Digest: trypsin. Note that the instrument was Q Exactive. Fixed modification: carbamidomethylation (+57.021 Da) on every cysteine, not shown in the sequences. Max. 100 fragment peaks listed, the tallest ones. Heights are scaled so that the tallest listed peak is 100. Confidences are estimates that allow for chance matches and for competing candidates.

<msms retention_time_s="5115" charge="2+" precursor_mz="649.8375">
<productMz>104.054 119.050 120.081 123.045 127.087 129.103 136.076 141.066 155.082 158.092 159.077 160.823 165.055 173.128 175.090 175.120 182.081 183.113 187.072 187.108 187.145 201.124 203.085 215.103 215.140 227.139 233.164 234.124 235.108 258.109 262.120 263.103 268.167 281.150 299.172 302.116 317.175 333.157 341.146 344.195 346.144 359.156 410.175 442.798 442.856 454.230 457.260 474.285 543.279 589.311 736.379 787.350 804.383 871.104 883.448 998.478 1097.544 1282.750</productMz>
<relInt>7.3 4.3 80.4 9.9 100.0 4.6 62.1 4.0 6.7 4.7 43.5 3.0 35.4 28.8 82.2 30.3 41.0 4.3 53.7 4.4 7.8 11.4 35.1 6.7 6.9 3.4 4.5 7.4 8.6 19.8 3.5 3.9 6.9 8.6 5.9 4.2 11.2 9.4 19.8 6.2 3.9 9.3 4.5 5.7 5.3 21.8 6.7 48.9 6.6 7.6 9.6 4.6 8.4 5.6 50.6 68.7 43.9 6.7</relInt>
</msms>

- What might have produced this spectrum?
  DAATLANFITVY
Reliability: confident

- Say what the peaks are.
  120.08: imm(F)
136.08: imm(Y)
159.08: a2
182.08: y1
187.07: b2
258.11: b3
281.15: y2
299.17: internal LAN
333.16: internal ANF
341.15: b4-18
359.16: b4
454.23: b5-18
543.28: b6
804.38: b8

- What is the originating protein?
  P83100 family protein (TPHV1_40016, A0A0B7GVL0, Treponema phagedenis), residues 125 to 136 (not unique: other genes encoding it, 1).

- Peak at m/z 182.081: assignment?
  m/z 182.081 is assigned as y1, that is, the last residue (Y), charge 1+.

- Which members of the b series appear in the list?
  b2, b3, b4, b6 and b8.

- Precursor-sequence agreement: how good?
  The deviation from the calculated m/z of 649.8350 is +3.9 ppm.